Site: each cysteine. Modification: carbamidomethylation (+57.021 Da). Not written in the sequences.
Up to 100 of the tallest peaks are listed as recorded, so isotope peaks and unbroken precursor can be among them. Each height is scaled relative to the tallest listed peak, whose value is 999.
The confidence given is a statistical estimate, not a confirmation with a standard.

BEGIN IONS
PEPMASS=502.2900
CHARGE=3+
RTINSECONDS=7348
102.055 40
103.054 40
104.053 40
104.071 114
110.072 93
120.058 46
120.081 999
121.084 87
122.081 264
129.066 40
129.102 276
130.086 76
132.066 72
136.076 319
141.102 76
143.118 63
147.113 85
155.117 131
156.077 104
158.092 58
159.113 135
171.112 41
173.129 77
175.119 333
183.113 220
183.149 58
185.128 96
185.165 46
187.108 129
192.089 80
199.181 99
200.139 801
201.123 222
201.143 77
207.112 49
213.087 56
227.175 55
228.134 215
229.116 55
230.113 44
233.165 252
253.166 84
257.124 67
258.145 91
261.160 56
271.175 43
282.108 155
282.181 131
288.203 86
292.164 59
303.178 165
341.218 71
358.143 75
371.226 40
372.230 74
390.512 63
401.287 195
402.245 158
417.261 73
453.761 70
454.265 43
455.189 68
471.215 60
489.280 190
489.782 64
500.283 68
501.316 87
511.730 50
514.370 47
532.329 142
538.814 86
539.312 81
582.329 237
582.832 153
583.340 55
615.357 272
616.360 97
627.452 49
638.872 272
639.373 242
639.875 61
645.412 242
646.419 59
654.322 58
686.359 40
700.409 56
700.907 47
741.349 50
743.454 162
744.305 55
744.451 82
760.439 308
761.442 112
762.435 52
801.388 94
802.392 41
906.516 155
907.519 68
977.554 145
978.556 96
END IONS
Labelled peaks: {"136.076": "imm Y", "158.092": "y1-NH3", "175.119": "y1", "200.139": "a2", "201.143": "a2+i", "228.134": "b2", "258.145": "internal SVA", "303.178": "y3", "341.218": "b3", "371.226": "internal LSVA", "372.230": "y7(2+)", "402.245": "y4", "453.761": "y8(2+)", "454.265": "y8(2+)+i", "489.280": "y9(2+)", "489.782": "y9(2+)+i", "538.814": "y10(2+)", "539.312": "y10(2+)+i", "582.329": "y11(2+)", "582.832": "y11(2+)+i", "615.357": "y6", "616.360": "y6+i", "638.872": "y12(2+)", "639.373": "y12(2+)+i", "639.875": "y12(2+)+2i", "743.454": "y7", "744.451": "y7+i", "906.516": "y8", "907.519": "y8+i", "977.554": "y9", "978.556": "y9+i"}
Peptide matches:
- NLLSVAYKNVVGAR isolated at M+1 (very likely)
Modifications: none; Theoretical neutral mass: 1502.8569 Da; Neutral mass: 1503.848 Da (M+1 peak); Residues the ladder does not order: N1-L2, N9-V10, G12-A13

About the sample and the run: The sample derives from Homo sapiens. Conditions of this sample: material: prostate tissue, formalin-fixed paraffin-embedded; method: Super-SILAC spike-in standard, SAX fractionation, Q Exactive; extract: whole cell protein extract, FASP digest. Enzyme used for proteolysis: trypsin. Tandem mass spectra were obtained by HCD.